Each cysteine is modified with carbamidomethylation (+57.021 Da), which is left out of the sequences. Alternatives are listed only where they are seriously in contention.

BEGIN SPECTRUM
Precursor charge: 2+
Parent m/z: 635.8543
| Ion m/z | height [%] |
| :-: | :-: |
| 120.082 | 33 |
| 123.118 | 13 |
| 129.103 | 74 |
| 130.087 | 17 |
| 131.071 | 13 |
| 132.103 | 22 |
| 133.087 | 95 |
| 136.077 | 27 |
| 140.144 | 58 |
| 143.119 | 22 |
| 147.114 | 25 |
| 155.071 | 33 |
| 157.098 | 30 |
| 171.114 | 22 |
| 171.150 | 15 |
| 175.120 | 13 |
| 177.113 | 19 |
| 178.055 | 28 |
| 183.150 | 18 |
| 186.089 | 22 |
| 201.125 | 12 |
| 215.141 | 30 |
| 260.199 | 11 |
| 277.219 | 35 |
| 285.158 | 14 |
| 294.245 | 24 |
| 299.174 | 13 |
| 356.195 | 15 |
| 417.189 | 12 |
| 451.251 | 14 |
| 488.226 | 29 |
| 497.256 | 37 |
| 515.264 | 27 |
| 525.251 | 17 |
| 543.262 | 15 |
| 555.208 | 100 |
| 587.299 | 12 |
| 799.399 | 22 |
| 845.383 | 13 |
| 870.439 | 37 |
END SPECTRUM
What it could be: {"VANAESLNAIGVL": 0.85}
Mods: none
Monoisotopic mass: 1269.6929 Da
Error: +0.9 ppm
Explained intensity: 14%
Cleavages seen: 6 of 12
Specificity: one end was not made by the enzyme
Order taken from the database: V1-A2, E5-N8, I10-V12
Annotation:
- 870.439: b9
- 143.119: a2
- 171.114: b2
- 132.103: y1
- 799.399: b8
- 356.195: b4
- 285.158: b3

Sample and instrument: The sample comes from Homo sapiens. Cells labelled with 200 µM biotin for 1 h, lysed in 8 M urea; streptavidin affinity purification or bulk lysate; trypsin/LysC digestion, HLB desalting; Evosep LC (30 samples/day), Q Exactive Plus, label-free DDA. Sample conditions: strain: Jurkat clone E6-1; material: cells; medium: RPMI-1640 with 10% FBS. Proteins were cut into peptides with trypsin. Where isotope peaks gave a fragment's charge, it was converted to its singly charged m/z.